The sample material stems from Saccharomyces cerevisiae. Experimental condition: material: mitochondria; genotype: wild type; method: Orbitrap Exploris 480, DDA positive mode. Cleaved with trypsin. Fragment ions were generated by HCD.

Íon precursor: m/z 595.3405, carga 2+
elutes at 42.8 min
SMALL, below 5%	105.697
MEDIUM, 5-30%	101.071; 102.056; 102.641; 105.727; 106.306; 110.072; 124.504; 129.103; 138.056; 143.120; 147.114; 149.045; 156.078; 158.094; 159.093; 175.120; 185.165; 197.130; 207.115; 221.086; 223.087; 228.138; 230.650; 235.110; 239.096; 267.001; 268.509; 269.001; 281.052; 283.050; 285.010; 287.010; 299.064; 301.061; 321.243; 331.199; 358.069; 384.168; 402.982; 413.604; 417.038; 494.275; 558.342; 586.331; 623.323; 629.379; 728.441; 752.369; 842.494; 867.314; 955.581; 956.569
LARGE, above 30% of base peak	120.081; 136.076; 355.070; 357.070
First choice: AYLNVAAQAIR
Probability correct: 0.99
Modifications: none | Precursor error: +4.1 ppm | Share of listed intensity explained: 22% | Bonds covered: 6 of 10 | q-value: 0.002 | Species: Saccharomyces cerevisiae | Cleavage: one end was not made by the enzyme | Residues the ladder does not order: A1-Y2, A7-I10
Assignments:
y1+	175.120
y5+	558.342
y6+	629.379
y7+	728.441
y8+	842.494
y9+	955.581
b2+	235.110
y1-NH3+	158.094
a2+	207.115
precursor-H2O++	586.331
Imm-Q	101.071
Imm-Y	136.076